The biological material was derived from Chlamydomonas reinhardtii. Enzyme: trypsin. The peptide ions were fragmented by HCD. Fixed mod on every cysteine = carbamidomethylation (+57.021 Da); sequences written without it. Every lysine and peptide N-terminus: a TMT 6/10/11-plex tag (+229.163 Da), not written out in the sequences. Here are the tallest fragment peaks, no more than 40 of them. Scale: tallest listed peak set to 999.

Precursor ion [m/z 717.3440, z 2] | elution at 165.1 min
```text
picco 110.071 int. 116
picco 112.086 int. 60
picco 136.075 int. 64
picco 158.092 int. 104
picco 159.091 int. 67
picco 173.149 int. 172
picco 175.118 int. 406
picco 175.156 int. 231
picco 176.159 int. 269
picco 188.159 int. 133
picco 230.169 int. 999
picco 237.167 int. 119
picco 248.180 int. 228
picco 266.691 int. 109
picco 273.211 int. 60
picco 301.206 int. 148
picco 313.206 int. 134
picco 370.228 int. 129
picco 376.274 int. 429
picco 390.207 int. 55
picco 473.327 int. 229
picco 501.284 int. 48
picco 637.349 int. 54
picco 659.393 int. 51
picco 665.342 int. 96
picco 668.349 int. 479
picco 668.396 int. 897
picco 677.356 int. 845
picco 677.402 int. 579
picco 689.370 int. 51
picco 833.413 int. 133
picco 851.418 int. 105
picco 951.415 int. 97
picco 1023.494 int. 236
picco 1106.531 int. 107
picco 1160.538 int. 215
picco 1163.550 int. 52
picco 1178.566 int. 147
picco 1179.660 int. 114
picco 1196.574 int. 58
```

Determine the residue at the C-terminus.
R, arginine.

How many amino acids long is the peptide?
The peptide has 10 residues.

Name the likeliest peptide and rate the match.
T[Phospho]GGGYWISQR
Match confidence: 0.99
Other possibilities: -

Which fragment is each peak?
| m/z | ion |
|---|---|
| 112.09 | immonium R-NH3 |
| 136.08 | immonium Y |
| 158.09 | y1-NH3 |
| 159.09 | immonium W |
| 175.12 | y1 |
| 230.17 | tag ion |
| 370.23 | b2-H3PO4 |
| 390.21 | y3 |
| 668.35 | p-H3PO4^2 |
| 689.37 | y5 |
| 833.41 | b6-H3PO4 |
| 1023.49 | y9 |

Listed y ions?
y1, y3, y5 and y9.

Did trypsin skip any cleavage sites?
Count: 0.

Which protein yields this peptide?
Flagellar associated protein (CHLRE_03g199500v5, A0A2K3DZI2), residues 88 to 97.